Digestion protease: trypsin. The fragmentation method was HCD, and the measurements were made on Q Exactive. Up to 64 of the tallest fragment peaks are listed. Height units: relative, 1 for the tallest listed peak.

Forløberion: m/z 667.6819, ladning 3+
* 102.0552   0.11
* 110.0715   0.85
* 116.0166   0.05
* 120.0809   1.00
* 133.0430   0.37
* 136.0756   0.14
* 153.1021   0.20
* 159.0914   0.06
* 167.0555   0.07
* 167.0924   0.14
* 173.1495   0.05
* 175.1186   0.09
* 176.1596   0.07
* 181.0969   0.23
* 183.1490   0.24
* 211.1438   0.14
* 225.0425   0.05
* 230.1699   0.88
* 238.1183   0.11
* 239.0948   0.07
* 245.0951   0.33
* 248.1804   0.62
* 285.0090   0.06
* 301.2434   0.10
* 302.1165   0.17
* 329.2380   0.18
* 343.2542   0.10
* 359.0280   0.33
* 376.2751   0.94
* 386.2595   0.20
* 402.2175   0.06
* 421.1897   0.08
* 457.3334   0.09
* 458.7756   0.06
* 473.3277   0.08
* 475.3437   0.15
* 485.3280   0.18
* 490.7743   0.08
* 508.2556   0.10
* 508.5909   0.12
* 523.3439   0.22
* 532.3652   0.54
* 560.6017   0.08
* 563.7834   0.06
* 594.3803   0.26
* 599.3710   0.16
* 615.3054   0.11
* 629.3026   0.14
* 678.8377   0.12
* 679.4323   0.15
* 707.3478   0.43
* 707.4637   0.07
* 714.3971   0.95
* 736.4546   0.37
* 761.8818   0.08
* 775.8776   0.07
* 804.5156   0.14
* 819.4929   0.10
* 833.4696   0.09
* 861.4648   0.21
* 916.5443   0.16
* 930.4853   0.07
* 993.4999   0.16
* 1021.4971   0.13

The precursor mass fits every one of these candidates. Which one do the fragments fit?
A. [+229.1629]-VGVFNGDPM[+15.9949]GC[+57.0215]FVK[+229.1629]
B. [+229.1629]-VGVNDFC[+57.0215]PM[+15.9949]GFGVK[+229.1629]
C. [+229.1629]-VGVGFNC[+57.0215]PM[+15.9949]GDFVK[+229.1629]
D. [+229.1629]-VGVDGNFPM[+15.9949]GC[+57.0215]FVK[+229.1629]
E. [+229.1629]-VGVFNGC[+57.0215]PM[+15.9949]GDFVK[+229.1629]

Chosen: B ([+229.1629]-VGVNDFC[+57.0215]PM[+15.9949]GFGVK[+229.1629]). Match counts for b and y ions: 5 for A, 13 for B, 5 for C, 5 for D and 5 for E.

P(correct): 0.99
Fragment matches: 120.0809 = imm F, 133.0430 = imm C(cam), 230.1699 = intact tag, 301.2434 = a(1), 302.1165 = int(PM[+15.9949]G), 329.2380 = b(1), 376.2751 = y(1), 386.2595 = b(2), 457.3334 = a(3), 458.7756 = y(7)-CH4SO²⁺, 475.3437 = y(2), 485.3280 = b(3), 490.7743 = y(7)²⁺, 532.3652 = y(3), 599.3710 = b(4), 679.4323 = y(4), 714.3971 = b(5), 736.4546 = y(5), 819.4929 = y(6)-CH4SO, 833.4696 = a(6), 861.4648 = b(6), 916.5443 = y(7)-CH4SO, 993.4999 = a(7), 1021.4971 = b(7)